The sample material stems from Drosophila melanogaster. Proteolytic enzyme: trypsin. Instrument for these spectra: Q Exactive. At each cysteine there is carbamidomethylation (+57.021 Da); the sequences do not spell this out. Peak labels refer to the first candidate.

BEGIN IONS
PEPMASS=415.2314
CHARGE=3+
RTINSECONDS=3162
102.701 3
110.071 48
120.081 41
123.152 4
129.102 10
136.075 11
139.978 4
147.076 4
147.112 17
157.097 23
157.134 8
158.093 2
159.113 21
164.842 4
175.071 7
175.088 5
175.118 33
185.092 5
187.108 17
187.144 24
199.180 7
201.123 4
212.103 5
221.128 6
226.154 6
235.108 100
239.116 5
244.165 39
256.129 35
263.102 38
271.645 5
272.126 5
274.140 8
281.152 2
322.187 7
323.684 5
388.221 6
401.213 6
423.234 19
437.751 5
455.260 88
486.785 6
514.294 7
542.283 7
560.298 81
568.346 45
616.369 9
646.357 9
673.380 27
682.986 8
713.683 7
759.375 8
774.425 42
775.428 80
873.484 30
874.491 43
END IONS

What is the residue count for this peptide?
11 amino acid residues.

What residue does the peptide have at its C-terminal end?
R, arginine.

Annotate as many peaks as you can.
175.12 -> y1 +R; 322.19 -> y2 +F; 423.23 -> y3 +T; 560.30 -> y4 +H; 673.38 -> y5 +L; 774.43 -> y6 +T; 873.48 -> y7 +V; 486.79 -> y8^2 +V; 185.09 -> b2 +PS; 272.13 -> b3 +S; 158.09 -> y1-17; 542.28 -> y4-18; 271.65 -> y4-18^2; 157.10 -> a2; 256.13 -> int SSV-18; 274.14 -> int SSV; 110.07 -> immonium H; 120.08 -> immonium F

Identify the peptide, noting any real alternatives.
{"PSSVVTLHTFR": 0.99}

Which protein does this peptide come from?
IP09335p (Dmel\CG12637, Q9W2S6), residues 141 to 151.

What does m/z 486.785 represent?
Ion y8^2 is the peak at m/z 486.785: the last 8 residues (VVTLHTFR), charge 2+.

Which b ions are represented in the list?
b2 and b3.